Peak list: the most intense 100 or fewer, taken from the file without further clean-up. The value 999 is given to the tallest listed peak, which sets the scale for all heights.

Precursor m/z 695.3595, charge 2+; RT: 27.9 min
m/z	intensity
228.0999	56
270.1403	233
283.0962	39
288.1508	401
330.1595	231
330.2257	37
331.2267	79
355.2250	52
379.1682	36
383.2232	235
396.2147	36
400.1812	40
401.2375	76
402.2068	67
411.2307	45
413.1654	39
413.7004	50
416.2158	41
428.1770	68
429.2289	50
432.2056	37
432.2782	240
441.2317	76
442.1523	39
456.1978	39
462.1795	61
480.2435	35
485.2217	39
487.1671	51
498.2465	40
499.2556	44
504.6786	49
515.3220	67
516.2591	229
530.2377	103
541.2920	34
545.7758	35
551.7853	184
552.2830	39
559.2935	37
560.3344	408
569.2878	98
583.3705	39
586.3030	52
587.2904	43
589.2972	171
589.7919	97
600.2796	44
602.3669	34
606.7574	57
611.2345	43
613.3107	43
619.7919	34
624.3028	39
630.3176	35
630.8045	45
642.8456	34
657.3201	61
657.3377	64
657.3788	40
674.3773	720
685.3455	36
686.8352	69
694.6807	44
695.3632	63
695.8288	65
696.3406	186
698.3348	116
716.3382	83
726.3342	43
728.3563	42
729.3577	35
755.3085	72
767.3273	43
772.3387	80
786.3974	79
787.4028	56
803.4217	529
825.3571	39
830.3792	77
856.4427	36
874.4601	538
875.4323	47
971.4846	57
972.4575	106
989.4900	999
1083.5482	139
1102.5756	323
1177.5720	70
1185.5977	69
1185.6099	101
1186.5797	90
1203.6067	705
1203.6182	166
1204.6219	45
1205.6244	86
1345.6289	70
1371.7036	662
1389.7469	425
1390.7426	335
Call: SVTLDAENGATLAK
Est. probability: 99%
Close rivals: none in contention
Modified residues: none | Chemical formula: C58H100N16O23 | Precursor error: -7.4 ppm | Intensity explained: 54% | Bond coverage: 9 of 13 | Neutral mass: 1388.704 Da | Specificity: one end was not made by the enzyme | Order not shown by the fragments: S1-V2, G9-A10, L12-K14
Peak assignments:
- b3-H2O, 270.1403
- b3, 288.1508
- y3, 331.2267
- b4-H2O, 383.2232
- b4, 401.2375
- y8^2, 402.2068
- int VTLD, 429.2289
- y4, 432.2782
- b5-H2O, 498.2465
- b5, 516.2591
- y11^2, 551.7853
- y11^2 13C, 552.2830
- y6, 560.3344
- b6-H2O, 569.2878
- b6, 587.2904
- y13-H2O^2, 642.8456
- y7, 674.3773
- precursor-NH3^2, 686.8352
- precursor^2, 695.3632
- b7-H2O, 698.3348
- b7, 716.3382
- y8-NH3, 786.3974
- y8-NH3 13C, 787.4028
- y8, 803.4217
- b8, 830.3792
- y9-H2O, 856.4427
- y9, 874.4601
- y10-H2O, 971.4846
- y10-NH3, 972.4575
- y10, 989.4900
- y11, 1102.5756
- y12-H2O, 1185.6099
- y12-NH3, 1186.5797
- y12, 1203.6182
- y12 13C, 1204.6219

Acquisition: For digestion, trypsin was used.